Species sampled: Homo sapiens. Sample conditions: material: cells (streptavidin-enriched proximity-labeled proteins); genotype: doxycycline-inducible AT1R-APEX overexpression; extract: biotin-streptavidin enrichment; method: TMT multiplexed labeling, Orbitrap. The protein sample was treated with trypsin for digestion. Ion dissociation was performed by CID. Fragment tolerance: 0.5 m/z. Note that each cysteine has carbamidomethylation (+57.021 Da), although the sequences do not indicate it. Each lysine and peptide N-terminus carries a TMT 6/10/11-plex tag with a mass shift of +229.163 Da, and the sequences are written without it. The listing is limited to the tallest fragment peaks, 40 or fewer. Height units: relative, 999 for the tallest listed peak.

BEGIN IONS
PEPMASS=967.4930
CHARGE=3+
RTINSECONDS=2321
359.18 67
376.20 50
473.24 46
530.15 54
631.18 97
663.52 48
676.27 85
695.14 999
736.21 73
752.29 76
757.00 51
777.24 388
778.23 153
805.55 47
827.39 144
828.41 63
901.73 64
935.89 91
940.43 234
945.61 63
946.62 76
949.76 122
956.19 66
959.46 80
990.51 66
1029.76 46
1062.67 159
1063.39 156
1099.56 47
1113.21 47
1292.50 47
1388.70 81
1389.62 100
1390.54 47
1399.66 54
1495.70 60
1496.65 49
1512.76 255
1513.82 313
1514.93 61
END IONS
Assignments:
m/z 376.20: y1
m/z 473.24: y2
m/z 530.15: y3
m/z 631.18: y4
m/z 676.27: b4
m/z 695.14: y11^2+
m/z 752.29: y12^2+
m/z 757.00: b13^2+
m/z 777.24: b5
m/z 778.23: b5 M+1
m/z 805.55: b14^2+
m/z 827.39: y6
m/z 828.41: y6 M+1
m/z 990.51: y7
m/z 1062.67: y19^2+
m/z 1099.56: b9
m/z 1113.21: y20^2+
m/z 1388.70: y11
m/z 1495.70: b13-NH3
m/z 1496.65: b13-NH3 M+1
m/z 1512.76: b13
Proposed sequence: EPGYTPPGAGNQNPPGM[+15.9949]YPVTGPK
Conf.: confident, 98%
Mods: oxidation on M17; Mass error: -0.3 ppm; From protein: Lipoma-preferred partner (LPP, Q93052); Protein's organism: Homo sapiens; Precursor neutral mass: 2899.457 Da